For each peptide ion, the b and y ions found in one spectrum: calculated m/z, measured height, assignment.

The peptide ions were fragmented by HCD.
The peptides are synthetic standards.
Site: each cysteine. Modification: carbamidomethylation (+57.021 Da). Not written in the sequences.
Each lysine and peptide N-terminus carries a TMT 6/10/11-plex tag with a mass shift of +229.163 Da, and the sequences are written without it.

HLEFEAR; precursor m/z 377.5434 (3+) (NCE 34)
367.229: 999 b1,
246.156: 380 y2,
522.267: 320 y4,
375.199: 170 y3,
175.119: 160 y1,
651.310: 160 y5,
480.313: 150 b2,
184.118: 130 b1++,
609.356: 80 b3,
305.182: 70 b3++,
240.660: 20 b2++,
764.394: 20 y6

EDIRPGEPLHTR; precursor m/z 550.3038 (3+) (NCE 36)
588.336: 999 y10++,
474.240: 869 b2,
906.479: 250 y8,
623.362: 210 y5,
175.119: 170 y1,
372.216: 110 b4++,
513.775: 80 b7++,
618.843: 80 b9++,
687.372: 70 b10++,
359.213: 50 b1,
453.743: 50 y8++,
587.324: 50 b3,
737.896: 40 b11++,
312.185: 30 y5++,
413.226: 30 y3,
809.426: 30 y7,
276.167: 20 y2,
449.253: 20 b6++,
526.310: 20 y4,
531.794: 20 y9++,
562.301: 20 b8++,
645.849: 20 y11++,
752.405: 10 y6,
1236.679: 10 b9

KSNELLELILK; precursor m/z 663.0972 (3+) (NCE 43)
459.276: 999 b4++,
636.882: 729 b7++,
515.818: 699 b5++,
489.360: 569 y2,
376.276: 519 y1,
572.361: 420 b6++,
602.444: 300 y3,
693.424: 150 b8++,
715.528: 150 y4,
394.755: 120 b3++,
844.570: 120 y5,
917.546: 100 b4,
957.655: 50 y6,
587.428: 40 b1,
1030.630: 40 b5,
1272.756: 40 b7,
788.503: 30 b3,
294.218: 20 b1++,
337.734: 20 b2++,
1143.714: 20 b6,
674.460: 10 b2,
1070.739: 10 y7

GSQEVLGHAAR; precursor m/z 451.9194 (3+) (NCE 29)
631.325: 999 b4,
511.274: 929 y5,
624.358: 689 y6,
730.393: 490 b5,
502.282: 320 b3,
312.682: 230 y6++,
256.140: 210 y5++,
227.630: 200 y4++,
454.252: 190 y4,
317.193: 150 y3,
723.426: 100 y7,
900.499: 100 b7,
175.119: 90 y1,
362.217: 70 y7++,
374.224: 70 b2,
843.477: 60 b6,
246.156: 40 y2,
519.282: 40 b8++,
554.801: 20 b9++,
852.469: 20 y8,
287.192: 10 b1

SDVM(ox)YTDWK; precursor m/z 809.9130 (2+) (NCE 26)
778.430: 999 y4,
562.355: 210 y2,
1057.471: 105 b7,
432.229: 88 b2,
376.276: 53 y1,
531.298: 35 b3,
677.382: 18 y3,
941.493: 18 y5,
1187.597: 18 y7

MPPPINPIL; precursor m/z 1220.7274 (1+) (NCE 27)
860.524: 999 y8,
879.496: 140 b6,
763.471: 90 y7,
361.211: 50 b1,
765.453: 50 b5,
458.263: 40 b2,
1089.633: 40 b8,
666.419: 20 y6

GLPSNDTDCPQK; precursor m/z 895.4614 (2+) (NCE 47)
287.192: 999 b1,
400.276: 370 b2,
376.276: 240 y1,
601.387: 210 y3,
761.418: 80 y4,
504.334: 60 y2,
813.430: 50 b6,
584.361: 30 b4,
1029.505: 30 b8,
698.403: 20 b5,
497.328: 10 b3

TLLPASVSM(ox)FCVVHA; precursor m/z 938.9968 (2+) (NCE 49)
557.386: 999 b3,
444.302: 839 b2,
331.218: 739 b1,
227.114: 500 y2,
725.476: 200 b5,
812.508: 190 b6,
326.182: 40 y3,
654.439: 40 b4,
911.576: 40 b7,
998.608: 30 b8

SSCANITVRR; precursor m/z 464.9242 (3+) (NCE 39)
175.119: 999 y1,
564.265: 652 b3,
749.345: 608 b5,
635.302: 521 b4,
531.336: 261 y4,
404.234: 239 b2,
609.827: 239 b9++,
538.785: 152 y9++,
322.714: 130 y5++,
266.172: 87 y4++,
317.202: 87 b1,
430.288: 87 y3,
215.648: 65 y3++,
331.220: 65 y2,
379.735: 65 y6++,
415.254: 65 y7++,
644.420: 65 y5,
495.269: 43 y8++,
758.463: 43 y6,
862.429: 43 b6,
963.477: 43 b7,
166.114: 22 y2++

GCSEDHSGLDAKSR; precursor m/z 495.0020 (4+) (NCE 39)
531.809: 999 y8++,
345.727: 559 y4++,
778.324: 480 b5,
488.293: 450 y7++,
175.119: 410 y1,
600.338: 210 y9++,
458.195: 170 b6++,
400.561: 160 y9+++,
663.297: 150 b4,
447.222: 130 b2,
534.254: 90 b3,
657.852: 80 y10++,
403.240: 70 y5++,
501.711: 60 b7++,
644.277: 60 b10++,
262.151: 40 y2,
530.222: 40 b8++,
722.373: 40 y11++,
287.192: 30 b1,
564.272: 30 y13+++,
765.889: 30 y12++

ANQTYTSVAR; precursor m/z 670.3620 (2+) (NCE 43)
175.119: 999 y1,
644.357: 500 b4,
543.309: 310 b3,
995.500: 300 b7,
301.207: 250 b1,
415.250: 190 b2,
807.420: 180 b5,
1039.517: 130 y9,
1165.605: 130 b9,
246.156: 120 y2,
925.474: 120 y8,
908.468: 110 b6,
696.367: 90 y6,
797.415: 90 y7